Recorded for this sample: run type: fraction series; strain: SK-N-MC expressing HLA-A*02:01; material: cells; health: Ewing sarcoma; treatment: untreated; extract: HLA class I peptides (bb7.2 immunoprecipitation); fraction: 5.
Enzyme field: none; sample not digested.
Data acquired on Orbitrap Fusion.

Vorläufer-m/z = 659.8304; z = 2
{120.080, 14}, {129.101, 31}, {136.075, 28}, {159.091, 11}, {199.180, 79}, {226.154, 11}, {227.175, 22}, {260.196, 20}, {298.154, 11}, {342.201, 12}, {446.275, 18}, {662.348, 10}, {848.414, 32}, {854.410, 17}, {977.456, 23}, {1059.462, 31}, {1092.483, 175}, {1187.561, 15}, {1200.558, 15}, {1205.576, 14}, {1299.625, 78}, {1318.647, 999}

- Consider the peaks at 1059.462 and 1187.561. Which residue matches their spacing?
  Gap of 128.099 observed, consistent with residue mass 128.095 for lysine (K).

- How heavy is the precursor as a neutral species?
  It is 1317.646 Da, since (m/z − 1.00728) × 2 gives that value.

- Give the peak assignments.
  260.20 y2, 446.28 y3, 662.35 y5, 848.41 y7, 977.46 y8, 1092.48 y9, 1205.58 y10, 227.18 b2, 342.20 b3, 1059.46 b9, 1187.56 b10, 199.18 a2, 1318.65 precursor, 159.09 imm. W

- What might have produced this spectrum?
  * LIDEGETDWKL | almost certain, 99%

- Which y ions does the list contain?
  y2, y3, y5, y7, y8, y9 and y10.

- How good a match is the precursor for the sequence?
  +0.8 ppm, based on a calculated m/z of 659.8299.

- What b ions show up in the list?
  b2, b3, b9 and b10.